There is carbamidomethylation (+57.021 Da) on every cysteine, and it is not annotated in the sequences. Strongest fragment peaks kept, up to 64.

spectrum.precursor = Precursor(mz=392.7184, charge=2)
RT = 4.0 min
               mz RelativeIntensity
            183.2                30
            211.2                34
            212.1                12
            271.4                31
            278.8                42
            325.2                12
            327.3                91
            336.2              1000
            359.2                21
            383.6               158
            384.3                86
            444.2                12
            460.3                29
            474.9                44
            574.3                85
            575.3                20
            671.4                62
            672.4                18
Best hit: IPNTSPR, probability 0.99
Modifications: none
Formula: C33H57N11O11
Calculated mass: 783.4239 Da
Error: -2.1 ppm
Share of listed intensity explained: 90%
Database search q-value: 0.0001
Protein: Uncharacterized protein (Tb05.1P6.140, Q57ZS6)
Organism: Trypanosoma brucei
Measured neutral mass: 783.422 Da
Order not fixed by the main ion series: S5-R7
Peak labels: 183.2 a2 | 211.2 b2 | 278.8 y5-H2O²⁺ | 325.2 b3 | 327.3 y6-H2O²⁺ | 336.2 y6²⁺ | 359.2 y3 | 383.6 p-H2O²⁺ | 460.3 y4 | 574.3 y5 | 575.3 y5 13C | 671.4 y6 | 672.4 y6 13C

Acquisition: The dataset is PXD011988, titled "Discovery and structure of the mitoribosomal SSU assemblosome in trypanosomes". The biological material was derived from Trypanosoma brucei brucei TREU927. The sample: strain: TREU927; material: affinity-purified mitoribosomal small subunit assembly intermediate. Enzyme used for proteolysis: trypsin. The mass spectrometer was LTQ Orbitrap Elite. Low-resolution MS/MS; allow 0.5 m/z on fragment masses.